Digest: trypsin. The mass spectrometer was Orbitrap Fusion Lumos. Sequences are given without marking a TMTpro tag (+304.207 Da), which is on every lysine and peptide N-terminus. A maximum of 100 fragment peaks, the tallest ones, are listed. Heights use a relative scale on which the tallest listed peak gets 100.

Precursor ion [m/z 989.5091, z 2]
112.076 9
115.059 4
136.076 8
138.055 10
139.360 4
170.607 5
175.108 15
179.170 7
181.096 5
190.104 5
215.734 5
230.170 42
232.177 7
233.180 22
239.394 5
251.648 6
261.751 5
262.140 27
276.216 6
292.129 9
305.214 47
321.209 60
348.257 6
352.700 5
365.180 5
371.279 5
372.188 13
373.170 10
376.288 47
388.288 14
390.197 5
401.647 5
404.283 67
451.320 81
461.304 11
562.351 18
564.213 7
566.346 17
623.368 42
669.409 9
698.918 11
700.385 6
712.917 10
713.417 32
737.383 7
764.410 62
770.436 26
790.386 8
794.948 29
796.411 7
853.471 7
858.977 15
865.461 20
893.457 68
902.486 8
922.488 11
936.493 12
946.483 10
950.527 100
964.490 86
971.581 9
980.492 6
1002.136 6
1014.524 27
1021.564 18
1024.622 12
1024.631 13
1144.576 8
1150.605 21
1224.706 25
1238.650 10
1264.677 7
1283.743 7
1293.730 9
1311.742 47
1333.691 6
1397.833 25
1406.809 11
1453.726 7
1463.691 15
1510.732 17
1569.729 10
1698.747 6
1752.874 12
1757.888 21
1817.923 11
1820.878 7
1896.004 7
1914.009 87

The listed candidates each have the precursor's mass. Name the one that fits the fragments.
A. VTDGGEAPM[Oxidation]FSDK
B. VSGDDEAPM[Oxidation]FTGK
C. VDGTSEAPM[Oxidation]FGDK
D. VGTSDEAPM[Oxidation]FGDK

(D)
Matches among the b and y ions: 3 for A, 2 for B, 9 for C and 11 for D.

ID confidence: 99%
Labelled peaks:
305.214 → tag ion
376.288 → a1
404.283 → b1
451.320 → y1
461.304 → b2
562.351 → b3
564.213 → int(PM[Oxidation]FGD)
566.346 → y2
623.368 → y3
764.410 → b5
770.436 → y4
853.471 → y5-CH4SO
865.461 → a6
893.457 → b6
936.493 → a7
946.483 → b7-H2O
950.527 → y6-CH4SO
964.490 → b7
1014.524 → y6
1021.564 → y7-CH4SO
1144.576 → b9-CH4SO
1150.605 → y8-CH4SO
1463.691 → b12-CH4SO
1510.732 → y12-CH4SO